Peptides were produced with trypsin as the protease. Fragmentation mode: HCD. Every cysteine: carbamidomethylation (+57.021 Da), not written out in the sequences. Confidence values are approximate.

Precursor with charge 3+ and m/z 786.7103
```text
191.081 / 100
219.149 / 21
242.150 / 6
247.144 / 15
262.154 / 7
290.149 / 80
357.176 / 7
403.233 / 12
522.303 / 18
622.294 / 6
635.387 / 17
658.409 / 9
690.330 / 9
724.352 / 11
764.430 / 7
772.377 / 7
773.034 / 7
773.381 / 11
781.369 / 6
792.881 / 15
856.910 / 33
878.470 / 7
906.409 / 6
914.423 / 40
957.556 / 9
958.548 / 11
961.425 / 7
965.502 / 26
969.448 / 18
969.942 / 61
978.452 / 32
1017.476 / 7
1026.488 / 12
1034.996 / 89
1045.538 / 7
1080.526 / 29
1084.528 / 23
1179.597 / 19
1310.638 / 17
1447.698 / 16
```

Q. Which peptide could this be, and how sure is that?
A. (+43.01)-FVLQDGAHHMVDSNEISFIR
Confidence: very high

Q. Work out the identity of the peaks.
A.
b1: 191.081
int(LQ): 242.150
a2: 262.154
b2: 290.149
int(LQD): 357.176
b3: 403.233
y4: 522.303
y5: 635.387
y18+++: 690.330
y12++: 724.352
y6: 764.430
y13++: 792.881
y15++: 856.910
y7: 878.470
y16++: 914.423
y8: 965.502
y17-H2O++: 969.448
y17-NH3++: 969.942
y17++: 978.452
y18-NH3++: 1026.488
y18++: 1034.996
y9: 1080.526
y19++: 1084.528
y10: 1179.597
y11: 1310.638
y12: 1447.698